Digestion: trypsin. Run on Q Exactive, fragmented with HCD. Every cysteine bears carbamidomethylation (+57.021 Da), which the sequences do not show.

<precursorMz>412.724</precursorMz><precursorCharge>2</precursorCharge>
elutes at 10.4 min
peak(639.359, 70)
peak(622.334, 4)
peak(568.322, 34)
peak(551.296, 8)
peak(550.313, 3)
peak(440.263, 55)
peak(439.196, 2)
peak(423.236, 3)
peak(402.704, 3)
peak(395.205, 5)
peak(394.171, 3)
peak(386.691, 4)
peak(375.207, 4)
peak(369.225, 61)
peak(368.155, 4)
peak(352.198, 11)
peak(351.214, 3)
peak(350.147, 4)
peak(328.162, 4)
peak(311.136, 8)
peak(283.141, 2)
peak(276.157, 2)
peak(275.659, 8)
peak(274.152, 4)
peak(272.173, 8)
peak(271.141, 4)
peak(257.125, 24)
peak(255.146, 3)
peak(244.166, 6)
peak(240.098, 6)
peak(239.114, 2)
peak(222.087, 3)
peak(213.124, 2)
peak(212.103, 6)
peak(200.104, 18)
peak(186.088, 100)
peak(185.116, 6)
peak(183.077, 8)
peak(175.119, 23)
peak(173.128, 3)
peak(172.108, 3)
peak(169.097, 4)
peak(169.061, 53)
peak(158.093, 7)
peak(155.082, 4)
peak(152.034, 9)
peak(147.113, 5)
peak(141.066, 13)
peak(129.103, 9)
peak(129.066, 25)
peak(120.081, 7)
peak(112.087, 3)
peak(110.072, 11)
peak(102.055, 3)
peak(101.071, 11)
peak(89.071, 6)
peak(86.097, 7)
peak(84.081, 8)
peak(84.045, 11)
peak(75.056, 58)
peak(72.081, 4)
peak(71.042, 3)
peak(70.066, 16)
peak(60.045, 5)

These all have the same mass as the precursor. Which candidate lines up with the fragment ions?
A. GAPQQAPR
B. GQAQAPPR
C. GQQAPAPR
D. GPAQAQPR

Best fit: B

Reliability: 0.99
Peak identities:
imm P 70.066
imm Q-NH3 84.045
imm Q 101.071
imm R-NH3 112.087
a2 158.093
b2-NH3 169.061
internal AP 169.097
internal QA-CO 172.108
y1 175.119
b2 186.088
internal QA 200.104
b3-H2O 239.114
b3-NH3 240.098
y2-NH3 255.146
b3 257.125
internal AQA 271.141
y2 272.173
internal QAQ 328.162
y3-H2O 351.214
y3-NH3 352.198
b4-NH3 368.155
y3 369.225
y4-NH3 423.236
b5-NH3 439.196
y4 440.263
y5-NH3 551.296
y5 568.322
y6-NH3 622.334
y6 639.359